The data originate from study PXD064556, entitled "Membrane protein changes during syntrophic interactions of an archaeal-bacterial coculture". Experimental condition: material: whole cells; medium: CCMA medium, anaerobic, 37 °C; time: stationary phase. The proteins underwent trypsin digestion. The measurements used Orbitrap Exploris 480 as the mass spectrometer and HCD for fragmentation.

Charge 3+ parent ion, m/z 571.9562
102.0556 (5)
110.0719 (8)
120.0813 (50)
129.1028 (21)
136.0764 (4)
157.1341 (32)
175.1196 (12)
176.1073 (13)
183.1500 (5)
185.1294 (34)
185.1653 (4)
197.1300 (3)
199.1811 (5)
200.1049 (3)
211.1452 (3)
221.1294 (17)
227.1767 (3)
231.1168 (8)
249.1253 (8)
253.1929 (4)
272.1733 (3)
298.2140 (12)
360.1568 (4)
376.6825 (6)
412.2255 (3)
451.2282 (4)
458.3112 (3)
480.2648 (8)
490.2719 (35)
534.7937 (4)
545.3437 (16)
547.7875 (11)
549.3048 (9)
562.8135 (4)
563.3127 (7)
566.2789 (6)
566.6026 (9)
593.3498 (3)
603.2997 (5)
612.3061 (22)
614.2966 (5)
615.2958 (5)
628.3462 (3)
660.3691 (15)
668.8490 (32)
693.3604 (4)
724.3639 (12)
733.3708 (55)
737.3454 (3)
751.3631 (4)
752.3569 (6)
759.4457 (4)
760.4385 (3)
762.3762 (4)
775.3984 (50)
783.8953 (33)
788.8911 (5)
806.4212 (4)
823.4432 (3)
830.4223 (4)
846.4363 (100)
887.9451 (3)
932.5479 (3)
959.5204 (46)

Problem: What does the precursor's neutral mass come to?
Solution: Neutral mass = 3 × (m/z − 1.00728) = 1712.847 Da.

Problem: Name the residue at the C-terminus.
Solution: Arginine [R].

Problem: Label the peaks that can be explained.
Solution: 175.1196 y1, 593.3498 y4, 823.4432 y6, 412.2255 y6^2, 490.2719 y8^2, 547.7875 y9^2, 612.3061 y10^2, 668.8490 y11^2, 733.3708 y12^2, 783.8953 y13^2, 249.1253 b2, 806.4212 y6-NH3, 603.2997 y10-H2O^2, 724.3639 y12-H2O^2, 231.1168 b2-H2O, 360.1568 b3-H2O, 221.1294 a2, 566.2789 parent-NH3^3, 102.0556 immonium E, 120.0813 immonium F, 136.0764 immonium Y

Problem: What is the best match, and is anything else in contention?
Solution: FTELEDGVTEYVRR, probability 99%
Further peaks fit a co-eluting peptide: ALIADDSGLIR (2+, m/z 572.33): 185.1294 b2, 298.2140 b3, 458.3112 y4, 545.3437 y5, 660.3691 y6, 775.3984 y7, 846.4363 y8, 959.5204 y9